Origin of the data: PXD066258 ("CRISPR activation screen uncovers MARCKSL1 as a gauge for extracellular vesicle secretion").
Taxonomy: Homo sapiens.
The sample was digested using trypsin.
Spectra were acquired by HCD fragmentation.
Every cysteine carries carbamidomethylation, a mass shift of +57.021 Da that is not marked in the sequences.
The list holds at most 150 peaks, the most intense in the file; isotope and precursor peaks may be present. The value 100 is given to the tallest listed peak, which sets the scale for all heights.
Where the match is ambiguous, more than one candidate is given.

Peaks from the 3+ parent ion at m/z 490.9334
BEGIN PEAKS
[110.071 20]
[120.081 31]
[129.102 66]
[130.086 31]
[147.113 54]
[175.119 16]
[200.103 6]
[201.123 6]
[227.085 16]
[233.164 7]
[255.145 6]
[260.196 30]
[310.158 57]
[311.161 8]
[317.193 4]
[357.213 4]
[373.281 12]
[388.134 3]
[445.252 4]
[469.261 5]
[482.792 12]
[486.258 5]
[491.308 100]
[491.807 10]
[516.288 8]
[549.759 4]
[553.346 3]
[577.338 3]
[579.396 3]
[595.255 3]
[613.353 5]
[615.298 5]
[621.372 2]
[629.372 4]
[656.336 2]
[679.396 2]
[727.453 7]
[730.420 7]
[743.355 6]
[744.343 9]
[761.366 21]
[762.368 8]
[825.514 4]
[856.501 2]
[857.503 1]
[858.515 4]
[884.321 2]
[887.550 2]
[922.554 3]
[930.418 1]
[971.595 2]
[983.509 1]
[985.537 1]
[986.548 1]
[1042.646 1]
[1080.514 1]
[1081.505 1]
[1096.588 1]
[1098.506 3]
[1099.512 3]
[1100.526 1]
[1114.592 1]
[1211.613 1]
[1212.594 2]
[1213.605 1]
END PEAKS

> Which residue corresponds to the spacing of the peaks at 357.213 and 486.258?
A difference of 129.045 is observed; it matches glutamate (E), residue mass 129.043.

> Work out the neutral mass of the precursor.
Neutral mass = 3 × (m/z − 1.00728) = 1469.778 Da.

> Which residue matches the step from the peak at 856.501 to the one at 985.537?
The spacing of 129.036 matches glutamate (E), whose residue mass is 129.043.

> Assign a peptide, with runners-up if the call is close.
1. KVEEEEK(+226.08)LLK	fairly high

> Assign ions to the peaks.
129.10 y1-H2O+, 130.09 y1-NH3+, 147.11 y1+, 260.20 y2+, 357.21 b3+, 373.28 y3+, 388.13 internal-EEE, 486.26 b4+, 549.76 b7++, 615.30 b5+, 727.45 y4+, 744.34 b6+, 856.50 y5+, 857.50 y5+ isotope, 985.54 y6+, 986.55 y6+ isotope, 1098.51 b7+, 1099.51 b7+ isotope

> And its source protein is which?
GRB10-interacting GYF protein 2 (GIGYF2, Q6Y7W6), residues 1114 to 1123.

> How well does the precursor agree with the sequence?
Taking 490.9339 as the calculated m/z, the error equals -1.1 ppm.